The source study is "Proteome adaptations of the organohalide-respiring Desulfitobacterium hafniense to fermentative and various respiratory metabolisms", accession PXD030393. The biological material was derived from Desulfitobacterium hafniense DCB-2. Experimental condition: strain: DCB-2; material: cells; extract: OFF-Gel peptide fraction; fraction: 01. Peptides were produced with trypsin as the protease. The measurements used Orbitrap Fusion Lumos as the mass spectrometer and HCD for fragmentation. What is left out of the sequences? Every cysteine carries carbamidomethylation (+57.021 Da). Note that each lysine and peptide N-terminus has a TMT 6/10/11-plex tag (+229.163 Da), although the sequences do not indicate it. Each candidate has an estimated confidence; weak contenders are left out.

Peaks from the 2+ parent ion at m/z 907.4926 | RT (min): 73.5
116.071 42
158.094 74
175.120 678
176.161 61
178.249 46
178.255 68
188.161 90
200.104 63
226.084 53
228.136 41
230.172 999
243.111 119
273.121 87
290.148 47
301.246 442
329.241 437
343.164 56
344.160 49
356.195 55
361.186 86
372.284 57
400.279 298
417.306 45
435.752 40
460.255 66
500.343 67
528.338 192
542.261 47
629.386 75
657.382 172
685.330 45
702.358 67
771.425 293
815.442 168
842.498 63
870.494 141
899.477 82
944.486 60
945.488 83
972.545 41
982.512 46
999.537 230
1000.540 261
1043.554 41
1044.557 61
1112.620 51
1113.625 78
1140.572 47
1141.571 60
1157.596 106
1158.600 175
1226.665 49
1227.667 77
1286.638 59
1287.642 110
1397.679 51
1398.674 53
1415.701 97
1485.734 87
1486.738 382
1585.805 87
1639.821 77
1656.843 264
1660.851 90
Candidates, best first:
#1 VAQENVELNQVADR (very high)
Modified residues: only the fixed ones
Formula: C73[13C]4H129N22[15N]O27
Monoisotopic mass: 1812.9533 Da
Precursor error: +9.6 ppm
Intensity explained: 74%
Backbone bonds with an ion: 13 of 13
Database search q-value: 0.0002
Species: Desulfitobacterium hafniense
Observed mass: 1812.971 Da
Labelled peaks: 158.094 y1-NH3; 175.120 y1; 200.104 internal AQ; 228.136 internal LN; 230.172 tag ion; 243.111 internal NQ; 273.121 y2-NH3; 290.148 y2; 301.246 a1; 329.241 b1; 343.164 internal ENV; 344.160 y3-NH3; 356.195 internal LNQ; 361.186 y3; 372.284 a2; 400.279 b2; 460.255 y4; 500.343 a3; 528.338 b3; 629.386 a4; 657.382 b4; 685.330 y6-NH3; 702.358 y6; 771.425 b5; 815.442 y7; 842.498 a6; 870.494 b6; 944.486 y8; 982.512 b7-NH3; 999.537 b7; 1000.540 b7 M+1; 1043.554 y9; 1112.620 b8; 1140.572 y10-NH3; 1141.571 y10-NH3 M+1; 1157.596 y10; 1226.665 b9; 1286.638 y11; 1397.679 y12-NH3; 1398.674 y12-NH3 M+1; 1485.734 y13